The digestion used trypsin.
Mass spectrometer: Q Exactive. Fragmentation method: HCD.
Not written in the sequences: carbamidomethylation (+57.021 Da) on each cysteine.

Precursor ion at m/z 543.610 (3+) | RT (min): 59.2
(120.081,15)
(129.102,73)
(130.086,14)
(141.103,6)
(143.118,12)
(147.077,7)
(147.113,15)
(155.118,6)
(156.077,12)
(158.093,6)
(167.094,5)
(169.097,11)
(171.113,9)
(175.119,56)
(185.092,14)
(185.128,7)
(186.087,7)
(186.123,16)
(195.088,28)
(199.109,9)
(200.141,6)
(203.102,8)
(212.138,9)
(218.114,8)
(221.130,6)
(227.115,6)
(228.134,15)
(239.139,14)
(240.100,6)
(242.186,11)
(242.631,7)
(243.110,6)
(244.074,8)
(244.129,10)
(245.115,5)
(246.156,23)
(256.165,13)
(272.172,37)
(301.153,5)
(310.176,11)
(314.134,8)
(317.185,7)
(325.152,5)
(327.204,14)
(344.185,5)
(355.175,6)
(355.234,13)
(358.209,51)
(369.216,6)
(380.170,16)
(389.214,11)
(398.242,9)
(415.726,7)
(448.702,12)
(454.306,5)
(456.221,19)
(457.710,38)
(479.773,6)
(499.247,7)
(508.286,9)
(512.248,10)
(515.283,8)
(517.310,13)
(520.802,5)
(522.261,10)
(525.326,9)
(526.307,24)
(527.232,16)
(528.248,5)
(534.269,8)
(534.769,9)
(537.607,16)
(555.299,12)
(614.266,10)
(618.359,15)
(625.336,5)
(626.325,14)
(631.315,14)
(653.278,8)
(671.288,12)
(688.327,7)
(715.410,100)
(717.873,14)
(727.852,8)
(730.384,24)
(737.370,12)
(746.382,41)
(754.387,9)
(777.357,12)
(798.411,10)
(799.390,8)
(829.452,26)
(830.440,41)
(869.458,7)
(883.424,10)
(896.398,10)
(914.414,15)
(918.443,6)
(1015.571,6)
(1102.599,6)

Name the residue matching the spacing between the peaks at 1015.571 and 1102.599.
A gap of 87.028 fits serine (S), residue mass 87.032.

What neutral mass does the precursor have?
A neutral mass of 1627.808 Da follows from (m/z − 1.00728) × 3.

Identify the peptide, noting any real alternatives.
HGGGAFSGKDPTKVDR
Estimated probability: 99%

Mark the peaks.
Imm-F 120.08 | y1-NH3 158.09 | a2 167.09 | internal-PT-CO 171.11 | y1 175.12 | internal-GGA 186.09 | internal-GK 186.12 | b2 195.09 | internal-PT 199.11 | internal-GGGA 243.11 | internal-KD 244.13 | internal-GKD 301.15 | internal-DPT 314.13 | internal-PTK 327.20 | y6++ 358.21 | b5 380.17 | y3 389.21 | y7++ 415.73 | b10-H2O++ 448.70 | b10++ 457.71 | y8++ 479.77 | y9++ 508.29 | y4 517.31 | b6 527.23 | p-H2O+++ 537.61 | b7 614.27 | y5 618.36 | y11++ 625.34 | b8-H2O 653.28 | b8 671.29 | y6 715.41 | y14++ 717.87 | b15++ 727.85 | y15-H2O++ 737.37 | y15++ 746.38 | b9 799.39 | y7 830.44 | b10-H2O 896.40 | b10 914.41 | y9 1015.57 | y10 1102.60

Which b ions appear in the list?
b2, b5, b6, b7, b8, b9, b10 and b15.

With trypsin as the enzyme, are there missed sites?
2 missed, following K9 and K13.

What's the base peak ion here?
Peak m/z 715.410 -> y6: the last 6 residues (PTKVDR), charge 1+.